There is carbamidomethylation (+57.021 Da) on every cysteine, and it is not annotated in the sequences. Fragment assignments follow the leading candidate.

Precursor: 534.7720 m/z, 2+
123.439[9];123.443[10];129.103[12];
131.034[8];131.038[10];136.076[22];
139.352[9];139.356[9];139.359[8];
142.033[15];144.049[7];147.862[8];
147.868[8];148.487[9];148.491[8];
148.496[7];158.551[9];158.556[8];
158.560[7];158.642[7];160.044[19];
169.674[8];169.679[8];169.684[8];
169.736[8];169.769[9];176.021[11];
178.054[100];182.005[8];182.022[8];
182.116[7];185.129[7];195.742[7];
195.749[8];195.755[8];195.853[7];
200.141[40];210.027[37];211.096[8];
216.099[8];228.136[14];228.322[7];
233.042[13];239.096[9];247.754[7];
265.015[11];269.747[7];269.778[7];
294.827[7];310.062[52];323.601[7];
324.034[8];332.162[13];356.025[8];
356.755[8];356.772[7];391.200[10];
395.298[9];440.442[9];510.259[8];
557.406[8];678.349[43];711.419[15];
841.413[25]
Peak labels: y4 at 510.26, y6 +PA at 678.35, y7 +Y at 841.41, b2 +NL at 228.14, b3 +Y at 391.20, y1-18 at 129.10, a2 at 200.14, Y immonium at 136.08
Top hit: NLYPAYAEK
Reliability: high
Modifications: none
Calculated monoisotopic mass: 1067.5288 Da
Precursor mass error: +0.6 ppm
Backbone bonds with an ion: 3 of 8
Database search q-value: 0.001
Organism: Kuenenia stuttgartiensis
Observed mass: 1067.529 Da
Residues the ladder does not order: N1-L2, P4-A5, Y6-K9

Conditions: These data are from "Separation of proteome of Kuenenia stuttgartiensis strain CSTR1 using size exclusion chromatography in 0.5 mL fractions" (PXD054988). organism=Candidatus Kuenenia stuttgartensis. Conditions of this sample: run type: fraction series; strain: CSTR1; material: cell extract; extract: size exclusion fraction F18 (0.5 mL); fraction: F18. Digest: trypsin. Run on Orbitrap Fusion, fragmented with HCD.